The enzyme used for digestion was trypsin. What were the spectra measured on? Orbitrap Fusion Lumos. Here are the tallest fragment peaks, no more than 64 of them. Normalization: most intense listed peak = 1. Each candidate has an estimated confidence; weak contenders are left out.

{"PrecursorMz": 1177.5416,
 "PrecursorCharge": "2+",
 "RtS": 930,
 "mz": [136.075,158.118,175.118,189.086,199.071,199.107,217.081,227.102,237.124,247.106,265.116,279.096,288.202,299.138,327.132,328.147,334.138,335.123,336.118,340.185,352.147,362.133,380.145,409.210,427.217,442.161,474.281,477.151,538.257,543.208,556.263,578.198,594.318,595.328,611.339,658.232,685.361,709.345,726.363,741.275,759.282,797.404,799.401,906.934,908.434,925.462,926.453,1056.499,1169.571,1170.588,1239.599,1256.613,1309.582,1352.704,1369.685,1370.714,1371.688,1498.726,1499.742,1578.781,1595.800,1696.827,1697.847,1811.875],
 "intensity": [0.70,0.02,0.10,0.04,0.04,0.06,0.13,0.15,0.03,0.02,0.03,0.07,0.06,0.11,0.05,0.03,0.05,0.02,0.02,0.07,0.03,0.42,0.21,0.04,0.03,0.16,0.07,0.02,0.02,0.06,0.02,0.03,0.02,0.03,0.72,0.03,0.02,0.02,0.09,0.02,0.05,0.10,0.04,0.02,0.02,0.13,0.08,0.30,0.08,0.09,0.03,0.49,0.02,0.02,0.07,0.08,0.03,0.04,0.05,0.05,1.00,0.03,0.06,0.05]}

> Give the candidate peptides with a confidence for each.
DTYYDTPELSLMQADHWLR
Match probability: 99%
Alternative assignments: -

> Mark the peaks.
  136.075 immonium Y
  175.118 y1
  189.086 a2
  199.071 b2-H2O
  199.107 int. TP
  217.081 b2
  227.102 int. PE
  237.124 int. TY-CO
  247.106 int. TY-H2O
  265.116 int. TY
  279.096 int. YD
  288.202 y2
  299.138 int. YY-CO
  327.132 int. YY
  328.147 int. TPE
  340.185 int. PEL
  352.147 a3
  362.133 b3-H2O
  380.145 b3
  427.217 int. PELS
  442.161 int. YYD
  474.281 y3
  543.208 b4
  594.318 y4-NH3
  611.339 y4
  658.232 b5
  685.361 y11 2+
  709.345 y5-NH3
  726.363 y5
  741.275 b6-H2O
  759.282 b6
  797.404 y6
  908.434 y7-NH3
  925.462 y7
  1056.499 y8
  1169.571 y9
  1239.599 y10-NH3
  1256.613 y10
  1369.685 y11
  1498.726 y12
  1499.742 y12 isotope
  1578.781 y13-NH3
  1595.800 y13
  1696.827 y14
  1811.875 y15

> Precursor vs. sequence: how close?
Calculation gives m/z 1177.5415, hence an error of +0.1 ppm.

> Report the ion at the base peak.
m/z 1595.800 = y13; the last 13 residues (PELSLMQADHWLR), charge 1+.

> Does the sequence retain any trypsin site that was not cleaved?
The peptide contains none.

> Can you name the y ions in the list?
y1, y2, y3, y4, y5, y6, y7, y8, y9, y10, y11, y12, y13, y14 and y15.